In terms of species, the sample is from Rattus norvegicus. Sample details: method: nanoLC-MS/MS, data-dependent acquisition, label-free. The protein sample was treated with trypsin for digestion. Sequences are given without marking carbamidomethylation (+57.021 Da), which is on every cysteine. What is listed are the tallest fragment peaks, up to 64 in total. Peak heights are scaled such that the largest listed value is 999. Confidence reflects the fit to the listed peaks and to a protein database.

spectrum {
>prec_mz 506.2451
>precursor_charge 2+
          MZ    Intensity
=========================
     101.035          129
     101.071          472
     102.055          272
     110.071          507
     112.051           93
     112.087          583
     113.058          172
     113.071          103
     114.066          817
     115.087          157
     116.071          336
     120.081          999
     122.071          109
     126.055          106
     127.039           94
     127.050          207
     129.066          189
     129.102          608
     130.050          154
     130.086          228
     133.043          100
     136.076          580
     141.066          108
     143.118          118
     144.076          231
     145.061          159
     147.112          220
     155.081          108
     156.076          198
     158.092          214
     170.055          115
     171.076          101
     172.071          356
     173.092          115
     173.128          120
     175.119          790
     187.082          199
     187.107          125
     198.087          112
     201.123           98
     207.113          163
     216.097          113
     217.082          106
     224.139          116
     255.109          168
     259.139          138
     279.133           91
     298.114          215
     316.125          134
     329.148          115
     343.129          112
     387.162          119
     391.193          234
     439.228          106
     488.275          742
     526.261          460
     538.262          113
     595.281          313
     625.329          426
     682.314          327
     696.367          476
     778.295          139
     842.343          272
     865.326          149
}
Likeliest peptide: [Carbamyl]-GSQAVSYTR, 0.70
Measured neutral mass: 1010.476 Da
Ion assignments: 101.035 (b1) | 101.071 (immonium Q) | 112.087 (immonium R-NH3) | 136.076 (immonium Y) | 158.092 (y1-NH3) | 170.055 (b2-H2O) | 175.119 (y1) | 259.139 (y2-NH3) | 298.114 (b3-H2O) | 316.125 (b3) | 387.162 (b4) | 439.228 (y3) | 526.261 (y4) | 625.329 (y5) | 696.367 (y6)